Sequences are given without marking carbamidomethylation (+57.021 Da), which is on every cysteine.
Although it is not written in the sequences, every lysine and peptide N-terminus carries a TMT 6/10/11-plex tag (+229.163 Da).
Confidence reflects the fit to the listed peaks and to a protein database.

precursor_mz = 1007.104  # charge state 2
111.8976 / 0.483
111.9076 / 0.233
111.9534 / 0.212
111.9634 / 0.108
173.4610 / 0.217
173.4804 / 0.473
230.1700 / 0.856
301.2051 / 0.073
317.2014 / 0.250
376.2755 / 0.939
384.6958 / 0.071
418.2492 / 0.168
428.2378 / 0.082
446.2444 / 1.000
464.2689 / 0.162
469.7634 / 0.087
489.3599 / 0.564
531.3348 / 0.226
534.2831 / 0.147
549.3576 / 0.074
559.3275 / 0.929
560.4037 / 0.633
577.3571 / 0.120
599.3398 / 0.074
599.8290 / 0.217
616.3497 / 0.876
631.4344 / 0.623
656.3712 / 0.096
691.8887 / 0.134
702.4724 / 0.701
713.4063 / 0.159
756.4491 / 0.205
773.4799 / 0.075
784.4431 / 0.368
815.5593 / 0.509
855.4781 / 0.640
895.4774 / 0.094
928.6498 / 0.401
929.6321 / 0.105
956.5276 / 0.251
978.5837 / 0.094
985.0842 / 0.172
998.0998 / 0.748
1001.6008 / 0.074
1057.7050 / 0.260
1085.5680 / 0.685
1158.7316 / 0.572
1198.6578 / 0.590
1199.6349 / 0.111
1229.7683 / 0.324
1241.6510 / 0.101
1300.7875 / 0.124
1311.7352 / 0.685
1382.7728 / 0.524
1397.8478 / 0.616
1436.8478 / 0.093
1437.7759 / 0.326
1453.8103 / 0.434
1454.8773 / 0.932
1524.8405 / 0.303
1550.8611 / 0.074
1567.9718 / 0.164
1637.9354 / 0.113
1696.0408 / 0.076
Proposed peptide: SELGPAATELLAAALK (99%)
Chemical formula: C85[13C]8H159N19[15N]2O27 | Monoisotopic mass: 2012.1923 Da | Residues the ladder does not order: none
Peak assignments: 230.1700 tag ion, 317.2014 b1, 376.2755 y1, 418.2492 a2, 428.2378 b2-H2O, 446.2444 b2, 489.3599 y2, 531.3348 a3, 559.3275 b3, 560.4037 y3, 616.3497 b4, 631.4344 y4, 702.4724 y5, 713.4063 b5, 756.4491 a6, 784.4431 b6, 815.5593 y6, 855.4781 b7, 928.6498 y7, 956.5276 b8, 998.0998 precursor-H2O++, 1085.5680 b9, 1158.7316 y9, 1198.6578 b10, 1229.7683 y10, 1311.7352 b11, 1382.7728 b12, 1397.8478 y12, 1453.8103 b13, 1454.8773 y13, 1524.8405 b14, 1567.9718 y14, 1637.9354 b15

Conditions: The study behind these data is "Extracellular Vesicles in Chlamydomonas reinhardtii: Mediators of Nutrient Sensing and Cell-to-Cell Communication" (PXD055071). The sample was sourced from Chlamydomonas reinhardtii. Sample details: material: extracellular vesicles from culture medium. Cleaved with trypsin. The instrument in this experiment was Orbitrap Fusion; ions were fragmented by HCD.